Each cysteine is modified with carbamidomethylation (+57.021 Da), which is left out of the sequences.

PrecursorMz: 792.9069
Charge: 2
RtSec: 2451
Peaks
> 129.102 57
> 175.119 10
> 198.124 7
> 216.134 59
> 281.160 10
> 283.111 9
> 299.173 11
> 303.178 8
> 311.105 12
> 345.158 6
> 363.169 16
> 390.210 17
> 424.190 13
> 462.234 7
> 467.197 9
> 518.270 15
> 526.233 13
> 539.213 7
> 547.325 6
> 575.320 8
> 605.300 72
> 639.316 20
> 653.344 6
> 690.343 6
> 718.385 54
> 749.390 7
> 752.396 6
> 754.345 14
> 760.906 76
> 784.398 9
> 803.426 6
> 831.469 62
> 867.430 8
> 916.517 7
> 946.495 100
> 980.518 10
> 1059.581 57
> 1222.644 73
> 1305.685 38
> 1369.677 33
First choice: SKM[Oxidation]YLDLLSQSQR (99%)
Modified residues: oxidation on M3
Molecular formula: C67H113N19O23S
Calculated mass: 1583.7977 Da
Intensity explained: 90%
Protein match: Regulator of G-protein signaling 8 (RGS8, P57771)
Protein positions: 165-177
Organism: Homo sapiens
Stretches of unproven order: none
Peak labels: 946.495 -> y8, 760.906 -> p-CH4SO(2+), 1222.644 -> y10, 605.300 -> y5, 831.469 -> y7, 216.134 -> b2, 1059.581 -> y9, 718.385 -> y6, 1305.685 -> y11-CH4SO, 1369.677 -> y11, 639.316 -> b5, 390.210 -> y3, 363.169 -> b3, 518.270 -> y4, 754.345 -> b6, 526.233 -> b4, 424.190 -> int M[Oxidation]YL, 311.105 -> int M[Oxidation]Y, 299.173 -> b3-CH4SO, 980.518 -> b8, 175.119 -> y1, 283.111 -> int M[Oxidation]Y-CO, 784.398 -> p-NH3(2+), 575.320 -> b5-CH4SO, 303.178 -> y2, 867.430 -> b7, 462.234 -> b4-CH4SO, 916.517 -> b8-CH4SO, 198.124 -> b2-H2O, 749.390 -> y12(2+), 539.213 -> int M[Oxidation]YLD, 690.343 -> b6-CH4SO, 345.158 -> b3-H2O, 803.426 -> b7-CH4SO

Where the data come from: The sample was taken from Homo sapiens. Cleavage enzyme: trypsin. The spectra were recorded with HCD fragmentation.